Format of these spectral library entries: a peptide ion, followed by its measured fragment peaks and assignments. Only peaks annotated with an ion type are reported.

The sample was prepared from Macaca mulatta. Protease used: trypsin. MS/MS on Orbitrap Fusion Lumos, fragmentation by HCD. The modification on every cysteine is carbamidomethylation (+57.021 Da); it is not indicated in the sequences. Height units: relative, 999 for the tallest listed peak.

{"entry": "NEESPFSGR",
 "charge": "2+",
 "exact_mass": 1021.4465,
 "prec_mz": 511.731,
 "peak_list": [[102.055,110,"E immonium"],[175.119,108,"y1"],[199.072,145,"internal ES-H2O"],[216.098,291,"a2"],[217.082,293,"internal ES"],[226.082,141,"b2-H2O"],[232.140,62,"y2"],[244.093,346,"b2"],[282.151,186,"y5(2+)"],[319.173,114,"y3"],[356.109,73,"b3-NH3"],[373.135,144,"b3"],[466.240,109,"y4"],[563.296,999,"y5"],[650.327,778,"y6"],[761.360,192,"y7-H2O"],[779.370,808,"y7"],[908.408,51,"y8"]]}
Assignment confidence: 99%

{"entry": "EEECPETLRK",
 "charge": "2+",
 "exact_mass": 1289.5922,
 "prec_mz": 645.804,
 "peak_list": [[129.102,137,"y1-H2O"],[133.043,192,"C(cam) immonium"],[231.098,96,"a2"],[241.082,178,"b2-H2O"],[259.093,128,"b2"],[290.082,87,"internal EC"],[370.124,130,"b3-H2O"],[416.300,64,"y3"],[452.242,94,"y7(2+)"],[516.766,70,"y8(2+)"],[517.348,156,"y4"],[636.801,250,"prec-H2O(2+)"],[743.442,999,"y6"],[903.473,271,"y7"],[1032.514,165,"y8"]]}
Assignment confidence: 99%